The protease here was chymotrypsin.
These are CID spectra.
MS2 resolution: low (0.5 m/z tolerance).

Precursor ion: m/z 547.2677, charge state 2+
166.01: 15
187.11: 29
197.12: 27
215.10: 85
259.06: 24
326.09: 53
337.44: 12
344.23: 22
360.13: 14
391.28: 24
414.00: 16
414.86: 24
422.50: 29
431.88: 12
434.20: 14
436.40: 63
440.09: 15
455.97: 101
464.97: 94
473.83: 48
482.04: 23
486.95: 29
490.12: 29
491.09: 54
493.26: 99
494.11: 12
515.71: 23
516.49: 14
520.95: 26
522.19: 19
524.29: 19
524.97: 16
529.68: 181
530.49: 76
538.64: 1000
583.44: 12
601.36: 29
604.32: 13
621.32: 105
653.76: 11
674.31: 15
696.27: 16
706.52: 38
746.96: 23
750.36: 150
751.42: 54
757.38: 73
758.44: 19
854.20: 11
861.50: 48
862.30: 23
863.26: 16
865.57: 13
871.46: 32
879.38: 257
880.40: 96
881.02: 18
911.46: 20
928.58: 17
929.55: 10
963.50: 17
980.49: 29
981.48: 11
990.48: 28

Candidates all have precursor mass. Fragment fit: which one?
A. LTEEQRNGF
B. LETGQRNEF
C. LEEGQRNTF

Final answer: A, LTEEQRNGF. Matched b and y ions: 17 for A, 8 for B and 6 for C.

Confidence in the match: very strong, 99%
Marked peaks: {"a(2)": 187.11, "b(2)-H2O": 197.12, "b(2)": 215.10, "b(3)-H2O": 326.09, "b(3)": 344.23, "b(8)-H2O^2": 455.97, "b(8)^2": 464.97, "y(4)": 493.26, "y(4) 13C": 494.11, "precursor-H2O^2": 538.64, "b(5)": 601.36, "y(5)": 621.32, "y(6)": 750.36, "y(6) 13C": 751.42, "b(6)": 757.38, "b(6) 13C": 758.44, "y(7)-H2O": 861.50, "b(7)": 871.46, "y(7)": 879.38, "y(7) 13C": 880.40, "b(8)-NH3": 911.46, "y(8)": 980.49, "y(8) 13C": 981.48}